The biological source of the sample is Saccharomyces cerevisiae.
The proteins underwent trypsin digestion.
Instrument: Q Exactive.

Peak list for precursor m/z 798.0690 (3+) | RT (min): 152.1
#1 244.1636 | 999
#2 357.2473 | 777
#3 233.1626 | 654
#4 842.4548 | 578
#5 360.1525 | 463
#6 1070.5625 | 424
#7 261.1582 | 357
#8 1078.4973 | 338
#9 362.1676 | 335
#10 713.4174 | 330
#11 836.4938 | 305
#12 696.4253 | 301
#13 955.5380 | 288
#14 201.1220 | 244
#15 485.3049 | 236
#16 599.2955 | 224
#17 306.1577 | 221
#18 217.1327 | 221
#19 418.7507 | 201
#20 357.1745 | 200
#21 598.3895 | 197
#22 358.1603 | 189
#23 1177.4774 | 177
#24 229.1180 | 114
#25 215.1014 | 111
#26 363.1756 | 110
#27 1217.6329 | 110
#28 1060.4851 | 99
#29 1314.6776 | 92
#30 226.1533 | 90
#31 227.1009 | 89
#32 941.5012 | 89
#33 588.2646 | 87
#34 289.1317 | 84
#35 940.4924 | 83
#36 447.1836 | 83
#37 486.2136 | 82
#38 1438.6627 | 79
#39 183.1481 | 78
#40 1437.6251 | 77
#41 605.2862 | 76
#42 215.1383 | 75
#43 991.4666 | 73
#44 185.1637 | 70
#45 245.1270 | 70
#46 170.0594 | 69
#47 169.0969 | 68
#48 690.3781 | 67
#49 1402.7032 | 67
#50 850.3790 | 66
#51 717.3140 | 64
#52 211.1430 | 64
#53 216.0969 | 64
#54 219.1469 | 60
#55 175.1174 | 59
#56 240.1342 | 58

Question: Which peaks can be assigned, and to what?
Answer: 244.1636 [y2 +PK], 357.2473 [y3 +L], 485.3049 [y4 +Q], 598.3895 [y5 +I], 713.4174 [y6 +D], 842.4548 [y7 +E], 955.5380 [y8 +L], 1070.5625 [y9 +D], 1217.6329 [y10 +F], 1314.6776 [y11 +P], 261.1582 [b2 +LF], 605.2862 [b5 +NTE], 991.4666 [b8 +KEE], 1078.4973 [b9 +S], 226.1533 [y2-H2O], 588.2646 [b5-NH3], 1060.4851 [b9-H2O], 233.1626 [a2], 183.1481 [LP-CO internal], 201.1220 [DL-CO internal], 211.1430 [LP internal], 216.0969 [NT internal], 217.1327 [PF-CO internal], 229.1180 [DL internal], 245.1270 [PF internal], 357.1745 [DIQ internal], 358.1603 [DLE internal], 360.1525 [PFD internal], 447.1836 [SPFD internal], 486.2136 [EDIQ internal]

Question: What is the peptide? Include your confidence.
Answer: {"LFNTEKEESPFDLEDIQLPK": "secure"}

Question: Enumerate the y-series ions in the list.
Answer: y2, y3, y4, y5, y6, y7, y8, y9, y10 and y11.

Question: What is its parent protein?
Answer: Protein COS8 (COS8, P38723), residues 200 to 219.

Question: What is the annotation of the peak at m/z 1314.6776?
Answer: The ion observed at m/z 1314.6776 is y11. It represents the last 11 residues (PFDLEDIQLPK), charge 1+.